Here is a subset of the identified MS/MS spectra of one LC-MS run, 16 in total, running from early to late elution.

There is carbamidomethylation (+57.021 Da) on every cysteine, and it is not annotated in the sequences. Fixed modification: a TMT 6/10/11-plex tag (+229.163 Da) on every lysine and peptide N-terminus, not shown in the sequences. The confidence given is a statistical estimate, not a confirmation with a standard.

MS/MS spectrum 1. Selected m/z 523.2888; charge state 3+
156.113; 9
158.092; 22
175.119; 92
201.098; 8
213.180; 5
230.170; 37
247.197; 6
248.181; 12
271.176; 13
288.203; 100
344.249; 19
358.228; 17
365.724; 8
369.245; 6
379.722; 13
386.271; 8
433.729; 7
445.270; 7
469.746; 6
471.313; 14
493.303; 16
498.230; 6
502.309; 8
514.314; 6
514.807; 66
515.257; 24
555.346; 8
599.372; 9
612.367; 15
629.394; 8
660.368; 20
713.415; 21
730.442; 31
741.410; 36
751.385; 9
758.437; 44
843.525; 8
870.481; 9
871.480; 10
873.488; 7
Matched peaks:
ion	m/z
y1	175.119
y5	515.257
b1	358.228
b2	471.313
b3	599.372
b4	713.415
y1-NH3	158.092
y5-NH3	498.230
y7-NH3	751.385
tag ion	230.170
Proposed peptides: {"QLQNSPRPGGER": "secure, 99%"}

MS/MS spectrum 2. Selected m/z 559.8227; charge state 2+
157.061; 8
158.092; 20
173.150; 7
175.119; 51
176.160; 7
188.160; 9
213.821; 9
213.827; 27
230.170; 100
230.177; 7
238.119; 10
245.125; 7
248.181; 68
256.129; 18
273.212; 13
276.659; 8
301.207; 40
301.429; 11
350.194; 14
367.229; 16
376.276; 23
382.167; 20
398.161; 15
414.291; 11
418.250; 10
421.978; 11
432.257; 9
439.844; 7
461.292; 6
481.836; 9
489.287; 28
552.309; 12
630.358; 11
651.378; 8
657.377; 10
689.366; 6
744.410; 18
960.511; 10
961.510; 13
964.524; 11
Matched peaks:
ion	m/z
y1	175.119
y6	630.358
b2	418.250
b3	489.287
b5	657.377
b6	744.410
y1-NH3	158.092
y2-NH3	245.125
a3	461.292
PAS-H2O internal	238.119
PAS internal	256.129
tag ion	230.170
Proposed peptides: {"STAPASLSR": "secure, 99%"}

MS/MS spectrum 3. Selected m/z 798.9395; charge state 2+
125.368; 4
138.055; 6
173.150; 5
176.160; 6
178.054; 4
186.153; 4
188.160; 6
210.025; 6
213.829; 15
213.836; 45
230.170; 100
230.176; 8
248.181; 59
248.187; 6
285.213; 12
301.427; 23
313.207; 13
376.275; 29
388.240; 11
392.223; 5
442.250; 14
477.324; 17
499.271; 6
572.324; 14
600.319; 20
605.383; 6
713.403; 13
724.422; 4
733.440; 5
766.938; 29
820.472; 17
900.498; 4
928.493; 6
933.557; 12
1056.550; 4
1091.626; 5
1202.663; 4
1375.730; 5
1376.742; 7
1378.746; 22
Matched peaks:
ion	m/z
y1	376.275
y2	477.324
y3	605.383
y4	733.440
y5	820.472
y6	933.557
y8	1091.626
y9-H2O	1202.663
b2-CH4SO	442.250
b3-CH4SO	499.271
b4-CH4SO	600.319
b5-CH4SO	713.403
b7-CH4SO	928.493
b8-CH4SO	1056.550
precursor-CH4SO++	766.938
tag ion	230.170
Proposed peptides: {"M(ox)EGTISQQTK": "secure, 99%"}

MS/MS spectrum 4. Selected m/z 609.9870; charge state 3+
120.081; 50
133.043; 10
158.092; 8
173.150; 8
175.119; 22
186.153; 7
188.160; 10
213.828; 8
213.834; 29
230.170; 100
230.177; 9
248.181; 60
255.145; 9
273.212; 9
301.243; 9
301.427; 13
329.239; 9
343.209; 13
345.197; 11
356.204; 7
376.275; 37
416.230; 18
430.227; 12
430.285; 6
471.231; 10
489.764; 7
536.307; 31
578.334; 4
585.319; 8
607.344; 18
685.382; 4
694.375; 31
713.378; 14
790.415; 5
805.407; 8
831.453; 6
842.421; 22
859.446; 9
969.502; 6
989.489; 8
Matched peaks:
ion	m/z
y1	376.275
y2	536.307
y3	607.344
y4	694.375
y6	969.502
b1	345.197
b5	859.446
b5++	430.227
y5-NH3	805.407
b3-NH3	585.319
b4-NH3	713.378
b5-NH3	842.421
b6-NH3	989.489
a5	831.453
imm(F)	120.081
imm(C(cam))	133.043
tag ion	230.170
Proposed peptides: {"DRTQEFQSACK": "secure, 99%"}

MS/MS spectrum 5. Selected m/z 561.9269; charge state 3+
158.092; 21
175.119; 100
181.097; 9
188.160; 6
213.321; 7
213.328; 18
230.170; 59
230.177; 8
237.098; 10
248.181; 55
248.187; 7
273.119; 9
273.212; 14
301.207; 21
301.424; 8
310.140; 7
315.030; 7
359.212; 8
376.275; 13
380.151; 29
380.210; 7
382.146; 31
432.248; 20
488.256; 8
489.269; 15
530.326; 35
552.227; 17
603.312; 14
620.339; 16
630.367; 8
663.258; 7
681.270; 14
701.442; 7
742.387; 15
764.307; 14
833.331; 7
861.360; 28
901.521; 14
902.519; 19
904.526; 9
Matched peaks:
ion	m/z
y1	175.119
y4	552.227
y5	681.270
b1	301.207
b2	432.248
b3	489.269
b4	603.312
b5++	380.210
y1-NH3	158.092
y2-NH3	273.119
y5-H2O	663.258
y6-CH4SO	764.307
y7-CH4SO	861.360
b5-NH3	742.387
a1	273.212
tag ion	230.170
Proposed peptides: {"AMGNRPM(ox)EMMDR": "secure, 99%"}

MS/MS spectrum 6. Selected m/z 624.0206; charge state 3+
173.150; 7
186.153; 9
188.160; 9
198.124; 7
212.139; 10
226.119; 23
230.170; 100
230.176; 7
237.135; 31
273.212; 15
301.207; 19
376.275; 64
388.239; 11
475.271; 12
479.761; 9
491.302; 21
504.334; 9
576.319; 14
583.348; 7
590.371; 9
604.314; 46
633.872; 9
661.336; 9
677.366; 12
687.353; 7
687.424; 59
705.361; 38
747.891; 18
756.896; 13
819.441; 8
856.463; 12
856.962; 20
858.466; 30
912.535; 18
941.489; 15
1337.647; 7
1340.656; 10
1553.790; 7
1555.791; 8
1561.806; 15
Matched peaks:
ion	m/z
y1	376.275
y2	491.302
y3	590.371
y4	687.424
y6	912.535
y8++	583.348
y9++	633.872
b1	301.207
b2	388.239
b3	475.271
b4	604.314
b5	705.361
b7++	479.761
b12++	747.891
b5-H2O	687.353
b7-NH3	941.489
a1	273.212
a4	576.319
a5	677.366
PQ-CO internal	198.124
PQ internal	226.119
tag ion	230.170
Proposed peptides: {"ASSETPRPQPVDK": "secure, 99%"}

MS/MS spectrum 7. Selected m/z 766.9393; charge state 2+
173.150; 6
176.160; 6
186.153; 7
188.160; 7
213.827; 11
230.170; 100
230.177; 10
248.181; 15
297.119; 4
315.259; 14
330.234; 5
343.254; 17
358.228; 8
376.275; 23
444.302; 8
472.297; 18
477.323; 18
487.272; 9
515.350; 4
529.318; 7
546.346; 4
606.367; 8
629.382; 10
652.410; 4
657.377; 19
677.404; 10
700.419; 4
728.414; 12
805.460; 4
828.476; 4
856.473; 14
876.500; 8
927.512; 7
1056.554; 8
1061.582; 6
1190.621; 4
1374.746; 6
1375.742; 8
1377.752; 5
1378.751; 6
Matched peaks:
ion	m/z
y1	376.275
y2	477.323
y3	606.367
y4	677.404
y5	805.460
y6	876.500
y8	1061.582
y9	1190.621
b1	343.254
b2	472.297
b3	529.318
b4	657.377
b5	728.414
b6	856.473
b7	927.512
b8	1056.554
a1	315.259
a2	444.302
a4	629.382
a5	700.419
a6	828.476
tag ion	230.170
Proposed peptides: {"LEGQAQAETK": "secure, 99%"}

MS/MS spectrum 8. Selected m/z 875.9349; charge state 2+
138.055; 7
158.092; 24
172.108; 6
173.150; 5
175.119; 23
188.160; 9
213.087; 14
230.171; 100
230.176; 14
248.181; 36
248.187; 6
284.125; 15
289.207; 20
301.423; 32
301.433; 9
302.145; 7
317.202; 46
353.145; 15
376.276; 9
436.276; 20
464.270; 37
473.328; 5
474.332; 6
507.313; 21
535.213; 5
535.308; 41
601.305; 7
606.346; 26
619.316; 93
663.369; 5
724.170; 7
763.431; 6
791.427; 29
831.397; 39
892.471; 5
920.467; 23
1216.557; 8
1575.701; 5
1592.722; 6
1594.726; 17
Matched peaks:
ion	m/z
y1	175.119
y7	619.316
y9	831.397
y13	1216.557
b1	317.202
b2	464.270
b3	535.308
b4	606.346
b5	663.369
b6	791.427
b7	920.467
y1-NH3	158.092
y3-NH3	302.145
y7-H2O	601.305
a1	289.207
a2	436.276
a3	507.313
a6	763.431
a7	892.471
PD internal	213.087
PDA internal	284.125
tag ion	230.171
Proposed peptides: {"SFAAGQEPDASAASGR": "secure, 99%"}

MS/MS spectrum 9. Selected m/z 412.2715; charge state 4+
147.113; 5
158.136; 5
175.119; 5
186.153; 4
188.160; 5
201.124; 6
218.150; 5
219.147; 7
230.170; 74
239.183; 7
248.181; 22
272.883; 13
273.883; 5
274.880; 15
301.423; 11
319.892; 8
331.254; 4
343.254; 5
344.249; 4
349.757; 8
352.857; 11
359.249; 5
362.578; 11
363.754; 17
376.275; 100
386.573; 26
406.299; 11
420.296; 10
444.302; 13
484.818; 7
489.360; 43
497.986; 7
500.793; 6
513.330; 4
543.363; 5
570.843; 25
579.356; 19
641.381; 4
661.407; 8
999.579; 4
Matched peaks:
ion	m/z
y1	376.275
y2	489.360
y4	661.407
b6++	579.356
b6+++	386.573
y1-NH3	359.249
b2-NH3++	363.754
b3-NH3++	420.296
b4-NH3++	484.818
b5-NH3++	513.330
b6-NH3++	570.843
tag ion	230.170
Proposed peptides: {"RKLEGDLK": "probable, 90%"}

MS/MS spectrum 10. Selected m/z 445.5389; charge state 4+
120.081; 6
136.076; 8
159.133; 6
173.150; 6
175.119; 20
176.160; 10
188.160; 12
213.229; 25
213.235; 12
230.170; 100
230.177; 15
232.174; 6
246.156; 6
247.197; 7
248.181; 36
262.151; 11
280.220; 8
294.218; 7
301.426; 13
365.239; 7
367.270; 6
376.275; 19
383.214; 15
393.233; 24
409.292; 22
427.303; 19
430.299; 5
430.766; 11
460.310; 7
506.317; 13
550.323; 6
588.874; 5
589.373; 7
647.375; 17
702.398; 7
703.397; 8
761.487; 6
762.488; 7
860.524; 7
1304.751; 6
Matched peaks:
ion	m/z
y1	376.275
y2++	367.270
y3++	460.310
b1++	294.218
b4	860.524
b4++	430.766
tag ion	230.170
Proposed peptides: {"KTGDWKK": "probable, 90%"}

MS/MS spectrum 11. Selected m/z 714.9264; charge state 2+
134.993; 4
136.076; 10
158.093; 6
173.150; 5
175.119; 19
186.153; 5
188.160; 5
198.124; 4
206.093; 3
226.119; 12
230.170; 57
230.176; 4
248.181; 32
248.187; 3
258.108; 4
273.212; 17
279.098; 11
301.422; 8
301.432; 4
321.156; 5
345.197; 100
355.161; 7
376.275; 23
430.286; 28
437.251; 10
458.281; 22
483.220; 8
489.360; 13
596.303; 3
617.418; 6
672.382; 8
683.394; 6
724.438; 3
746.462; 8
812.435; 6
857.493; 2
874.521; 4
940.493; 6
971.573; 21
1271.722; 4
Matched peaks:
ion	m/z
y1	376.275
y2	489.360
y3	617.418
y4	746.462
y5	874.521
y6	971.573
b1	345.197
b2	458.281
b4	683.394
b5	812.435
b6	940.493
y5-NH3	857.493
a2	430.286
PQ-CO internal	198.124
PQ internal	226.119
QE internal	258.108
PQE internal	355.161
PQEQ internal	483.220
PQEQL internal	596.303
tag ion	230.170
Proposed peptides: {"DIPQEQLK": "secure, 99%"}

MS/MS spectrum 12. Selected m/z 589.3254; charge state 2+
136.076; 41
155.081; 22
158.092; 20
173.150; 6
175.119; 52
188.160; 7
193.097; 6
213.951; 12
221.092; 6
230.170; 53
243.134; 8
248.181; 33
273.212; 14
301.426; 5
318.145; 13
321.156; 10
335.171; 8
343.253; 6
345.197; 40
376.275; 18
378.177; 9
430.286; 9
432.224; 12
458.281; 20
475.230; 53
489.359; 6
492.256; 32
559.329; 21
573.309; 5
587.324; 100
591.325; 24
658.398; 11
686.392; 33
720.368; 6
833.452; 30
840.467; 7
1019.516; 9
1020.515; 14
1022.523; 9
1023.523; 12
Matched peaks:
ion	m/z
y1	175.119
y4	492.256
y5	591.325
y6	720.368
y7	833.452
b1	345.197
b2	458.281
b3	587.324
b4	686.392
b6	840.467
y1-NH3	158.092
y2-NH3	321.156
y3-NH3	378.177
y4-NH3	475.230
a2	430.286
a3	559.329
a4	658.398
PG internal	155.081
GY-CO internal	193.097
GY internal	221.092
LE internal	243.134
PGY internal	318.145
imm(Y)	136.076
tag ion	230.170
Proposed peptides: {"DLEVPGYR": "secure, 99%"}

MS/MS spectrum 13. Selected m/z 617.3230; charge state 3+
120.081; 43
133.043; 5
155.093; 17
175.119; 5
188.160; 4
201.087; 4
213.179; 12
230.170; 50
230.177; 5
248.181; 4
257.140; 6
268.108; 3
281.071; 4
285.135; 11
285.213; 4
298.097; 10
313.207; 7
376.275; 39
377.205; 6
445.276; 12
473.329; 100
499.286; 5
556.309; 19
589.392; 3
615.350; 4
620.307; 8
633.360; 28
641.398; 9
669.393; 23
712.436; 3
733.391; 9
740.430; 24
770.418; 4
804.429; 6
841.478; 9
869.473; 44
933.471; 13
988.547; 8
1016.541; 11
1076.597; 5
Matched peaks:
ion	m/z
y1	376.275
y2	473.329
y3	633.360
y4	770.418
b1	377.205
b3	620.307
b4	733.391
b5	804.429
b6	933.471
y3-H2O	615.350
b2-CH4SO	499.286
b3-CH4SO	556.309
b4-CH4SO	669.393
b5-CH4SO	740.430
b6-CH4SO	869.473
b7-CH4SO	1016.541
AE internal	201.087
FH-CO internal	257.140
FH internal	285.135
HC internal	298.097
imm(F)	120.081
imm(C(cam))	133.043
tag ion	230.170
Proposed peptides: {"M(ox)WGLAEFHCPK": "secure, 99%"}

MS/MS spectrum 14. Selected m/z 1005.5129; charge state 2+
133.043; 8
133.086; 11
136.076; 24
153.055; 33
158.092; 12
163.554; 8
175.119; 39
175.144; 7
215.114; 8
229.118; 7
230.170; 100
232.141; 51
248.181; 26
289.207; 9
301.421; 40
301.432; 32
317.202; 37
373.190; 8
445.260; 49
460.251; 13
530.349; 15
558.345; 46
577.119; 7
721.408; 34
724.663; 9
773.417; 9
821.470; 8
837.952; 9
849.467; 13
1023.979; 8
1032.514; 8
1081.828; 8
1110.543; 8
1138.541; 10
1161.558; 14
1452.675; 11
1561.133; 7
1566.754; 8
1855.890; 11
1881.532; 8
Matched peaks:
ion	m/z
y1	175.119
y2	232.141
y4	460.251
y7	773.417
y9	1032.514
y10	1161.558
y12	1452.675
b1	317.202
b2	445.260
b3	558.345
b4	721.408
b5	849.467
b7	1138.541
y1-NH3	158.092
y2-NH3	215.114
a1	289.207
a3	530.349
a5	821.470
a7	1110.543
EV internal	229.118
CVL internal	373.190
imm(C(cam))	133.043
imm(Y)	136.076
tag ion	230.170
Proposed peptides: {"SQLYQECVLAEVEGR": "secure, 99%"}

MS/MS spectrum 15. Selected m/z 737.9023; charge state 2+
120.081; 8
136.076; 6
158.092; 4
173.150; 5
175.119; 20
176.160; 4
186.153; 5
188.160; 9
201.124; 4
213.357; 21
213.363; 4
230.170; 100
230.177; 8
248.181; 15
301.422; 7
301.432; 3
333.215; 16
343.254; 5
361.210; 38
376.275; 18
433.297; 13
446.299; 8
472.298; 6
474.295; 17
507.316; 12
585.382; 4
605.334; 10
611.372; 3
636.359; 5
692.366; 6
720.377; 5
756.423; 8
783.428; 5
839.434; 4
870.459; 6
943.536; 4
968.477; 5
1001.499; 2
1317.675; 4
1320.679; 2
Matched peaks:
ion	m/z
y1	376.275
y2	507.316
y3	636.359
y4	783.428
y5	870.459
y6	1001.499
b1	361.210
b2	474.295
b3	605.334
b4	692.366
b5	839.434
b6	968.477
a1	333.215
a2	446.299
imm(F)	120.081
tag ion	230.170
Proposed peptides: {"MIMSFEMK": "secure, 99%"}

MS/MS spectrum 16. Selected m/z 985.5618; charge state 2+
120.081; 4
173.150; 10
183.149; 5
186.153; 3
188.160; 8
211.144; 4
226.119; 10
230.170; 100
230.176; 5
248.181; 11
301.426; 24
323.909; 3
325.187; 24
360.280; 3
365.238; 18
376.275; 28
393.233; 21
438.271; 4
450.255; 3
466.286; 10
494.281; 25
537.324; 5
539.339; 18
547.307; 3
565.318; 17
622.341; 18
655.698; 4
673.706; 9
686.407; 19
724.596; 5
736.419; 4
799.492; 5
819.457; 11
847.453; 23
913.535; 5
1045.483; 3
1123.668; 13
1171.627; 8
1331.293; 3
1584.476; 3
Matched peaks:
ion	m/z
y1	376.275
y2	539.339
y3	686.407
y4	799.492
y5	913.535
y7	1123.668
b1	393.233
b2	494.281
b3	565.318
b4	622.341
b6	847.453
b9	1171.627
b3-H2O	547.307
a1	365.238
a2	466.286
a3	537.324
a6	819.457
PL-CO internal	183.149
PL internal	211.144
PQ internal	226.119
PLN internal	325.187
PLNI internal	438.271
imm(F)	120.081
tag ion	230.170
Proposed peptides: {"YTAGPQPLNIFYK": "secure, 99%"}

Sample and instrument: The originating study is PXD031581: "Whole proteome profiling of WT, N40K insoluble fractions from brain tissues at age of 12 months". Origin (species): Mus musculus. Sample details: run type: fraction series; material: hippocampus; time: 12 months of age; extract: RIPA-insoluble fraction (8 M urea, 2% SDS); tmt mix: wild type and N40K transgenic; fraction: 33. The digestion used trypsin. Mass spectrometer: Q Exactive HF. Fragmentation method: HCD.